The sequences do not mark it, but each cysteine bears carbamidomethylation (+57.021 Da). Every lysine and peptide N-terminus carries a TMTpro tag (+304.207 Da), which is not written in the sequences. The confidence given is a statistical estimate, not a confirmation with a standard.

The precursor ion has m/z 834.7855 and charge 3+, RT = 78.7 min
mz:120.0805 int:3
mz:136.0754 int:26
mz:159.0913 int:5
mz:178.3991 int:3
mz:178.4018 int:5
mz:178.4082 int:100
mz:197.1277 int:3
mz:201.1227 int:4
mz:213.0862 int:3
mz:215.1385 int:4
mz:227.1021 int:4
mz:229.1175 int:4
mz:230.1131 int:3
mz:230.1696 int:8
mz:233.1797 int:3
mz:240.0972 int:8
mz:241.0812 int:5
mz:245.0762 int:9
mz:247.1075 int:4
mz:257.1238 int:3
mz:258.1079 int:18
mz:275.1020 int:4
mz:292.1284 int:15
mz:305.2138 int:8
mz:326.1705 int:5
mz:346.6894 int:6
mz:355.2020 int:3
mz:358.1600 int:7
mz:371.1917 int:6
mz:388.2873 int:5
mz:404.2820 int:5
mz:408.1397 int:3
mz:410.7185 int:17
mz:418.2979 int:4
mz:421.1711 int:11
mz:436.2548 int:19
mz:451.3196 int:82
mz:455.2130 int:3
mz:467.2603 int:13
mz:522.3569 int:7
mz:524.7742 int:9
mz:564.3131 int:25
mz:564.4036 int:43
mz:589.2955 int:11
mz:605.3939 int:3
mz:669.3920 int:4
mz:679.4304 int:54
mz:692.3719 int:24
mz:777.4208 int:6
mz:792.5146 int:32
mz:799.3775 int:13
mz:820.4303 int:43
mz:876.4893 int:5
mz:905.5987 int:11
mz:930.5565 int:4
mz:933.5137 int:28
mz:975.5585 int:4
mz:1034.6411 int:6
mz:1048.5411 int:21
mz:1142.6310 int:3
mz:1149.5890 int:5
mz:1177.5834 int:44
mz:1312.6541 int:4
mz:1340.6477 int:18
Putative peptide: MQQQLDEYQELLDIK
Assignment confidence: confident
Next best: nothing close
Elemental formula: C98[13C]14H182N22[15N]4O35S
Theoretical neutral mass: 2501.3333 Da
Share of listed intensity explained: 67%
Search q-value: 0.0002
Protein match: Prelamin-A/C (LMNA, P02545)
Residues: 352-366
Measured neutral mass: 2501.335 Da
Order not shown by the fragments: none
Assignments: 451.32 y1; 679.43 y3; 1177.58 b7; 820.43 b4; 564.40 y2; 792.51 y4; 933.51 b5; 136.08 Y immonium; 564.31 b2; 692.37 b3; 1048.54 b6; 436.25 b1; 1340.65 b8; 258.11 internal QE; 292.13 internal YQ; 905.60 y5; 421.17 internal EYQ; 245.08 internal DE; 240.10 internal QE-H2O; 305.21 intact tag; 358.16 internal LDE; 1034.64 y6; 371.19 internal QEL; 1149.59 a7; 229.12 internal LD; 201.12 internal LD-CO; 1312.65 a8; 230.11 internal QE-CO; 408.14 internal DEY; 257.12 internal QQ

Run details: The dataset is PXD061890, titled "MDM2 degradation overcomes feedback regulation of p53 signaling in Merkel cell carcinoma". The origin of the sample is Homo sapiens. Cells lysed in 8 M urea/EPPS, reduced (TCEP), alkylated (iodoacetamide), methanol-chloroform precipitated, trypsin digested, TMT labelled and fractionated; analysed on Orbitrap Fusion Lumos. Cleavage enzyme: trypsin. Recorded with HCD fragmentation (instrument: Orbitrap Fusion Lumos).